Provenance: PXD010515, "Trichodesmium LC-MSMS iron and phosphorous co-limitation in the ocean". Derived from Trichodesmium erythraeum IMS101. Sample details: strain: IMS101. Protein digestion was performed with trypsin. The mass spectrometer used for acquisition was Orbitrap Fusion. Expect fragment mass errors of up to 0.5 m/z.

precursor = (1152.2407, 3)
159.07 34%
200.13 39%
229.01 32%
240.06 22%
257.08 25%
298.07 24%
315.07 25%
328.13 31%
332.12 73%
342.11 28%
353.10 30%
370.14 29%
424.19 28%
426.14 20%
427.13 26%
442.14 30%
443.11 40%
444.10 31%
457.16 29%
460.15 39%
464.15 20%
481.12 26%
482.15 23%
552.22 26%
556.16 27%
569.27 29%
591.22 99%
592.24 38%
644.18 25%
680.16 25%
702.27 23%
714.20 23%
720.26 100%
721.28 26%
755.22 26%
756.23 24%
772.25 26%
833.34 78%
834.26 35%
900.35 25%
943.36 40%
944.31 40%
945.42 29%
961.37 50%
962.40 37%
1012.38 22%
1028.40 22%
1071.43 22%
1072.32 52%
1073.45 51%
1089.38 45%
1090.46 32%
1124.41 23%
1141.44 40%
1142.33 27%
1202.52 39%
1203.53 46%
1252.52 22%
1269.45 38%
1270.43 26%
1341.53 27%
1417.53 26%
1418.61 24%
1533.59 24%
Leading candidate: WKEEAQQQLQAQINNLDSQLQQLEMQGQK (confidence 0.99)
Modified residues: none
Elemental formula: C146H236N44O51S
Calculated mass: 3453.6947 Da
Error: +1.6 ppm
Intensity explained: 65%
Bond coverage: 16 of 28
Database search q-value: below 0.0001
Source protein: YlqD protein (Tery_1830, Q114I8)
Position in protein: 24-52
Species: Trichodesmium erythraeum
Ion assignments:
* 159.07 = immonium W
* 257.08 = y2-H2O
* 298.07 = b2-NH3
* 315.07 = b2
* 332.12 = y3
* 426.14 = b3-H2O
* 427.13 = b3-NH3
* 442.14 = y4-H2O
* 443.11 = y4-NH3
* 460.15 = y4
* 481.12 = y8^2+
* 556.16 = b4-NH3
* 591.22 = y5
* 592.24 = y5 isotope
* 644.18 = b5
* 702.27 = y6-H2O
* 720.26 = y6
* 721.28 = y6 isotope
* 755.22 = b6-NH3
* 772.25 = b6
* 833.34 = y7
* 834.26 = y7 isotope
* 900.35 = b7
* 943.36 = y8-H2O
* 961.37 = y8
* 962.40 = y8 isotope
* 1028.40 = b8
* 1071.43 = y9-H2O
* 1089.38 = y9
* 1090.46 = y9 isotope
* 1124.41 = b9-NH3
* 1141.44 = b9
* 1142.33 = b9 isotope
* 1202.52 = y10
* 1252.52 = b10-NH3
* 1269.45 = b10
* 1270.43 = b10 isotope
* 1417.53 = y12
* 1418.61 = y12 isotope